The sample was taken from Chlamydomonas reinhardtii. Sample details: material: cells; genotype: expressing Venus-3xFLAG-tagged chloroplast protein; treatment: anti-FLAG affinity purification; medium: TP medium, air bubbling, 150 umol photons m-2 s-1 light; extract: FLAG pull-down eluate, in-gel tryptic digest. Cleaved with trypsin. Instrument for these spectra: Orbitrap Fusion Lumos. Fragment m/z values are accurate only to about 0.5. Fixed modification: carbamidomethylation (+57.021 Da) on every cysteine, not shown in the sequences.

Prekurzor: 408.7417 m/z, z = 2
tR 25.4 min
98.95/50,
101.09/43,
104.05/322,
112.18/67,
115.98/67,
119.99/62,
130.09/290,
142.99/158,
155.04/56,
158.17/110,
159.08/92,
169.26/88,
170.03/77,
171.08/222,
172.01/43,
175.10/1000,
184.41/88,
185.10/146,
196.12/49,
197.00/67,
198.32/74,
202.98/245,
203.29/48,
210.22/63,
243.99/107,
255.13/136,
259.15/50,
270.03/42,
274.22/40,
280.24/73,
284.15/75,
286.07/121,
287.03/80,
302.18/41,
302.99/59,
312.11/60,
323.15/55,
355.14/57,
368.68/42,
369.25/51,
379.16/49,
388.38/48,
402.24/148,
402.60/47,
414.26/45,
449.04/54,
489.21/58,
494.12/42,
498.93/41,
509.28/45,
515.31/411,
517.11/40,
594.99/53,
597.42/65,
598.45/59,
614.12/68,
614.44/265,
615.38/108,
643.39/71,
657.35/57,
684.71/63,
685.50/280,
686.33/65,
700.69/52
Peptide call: MAVLVQR (prob. 0.99)
PTMs: none
Mass error: +0.1 ppm
Precursor neutral mass: 815.469 Da
Order not fixed by the main ion series: V5-R7
Peaks accounted for: {"175.10": "y1 or a2", "515.31": "y4", "685.50": "y6", "614.44": "y5", "202.98": "b2", "402.24": "y3", "185.10": "b2-H2O", "286.07": "y2-NH3", "158.17": "y1-NH3", "615.38": "y5 13C", "284.15": "b3-H2O", "686.33": "y6 13C", "302.18": "b3", "274.22": "a3"}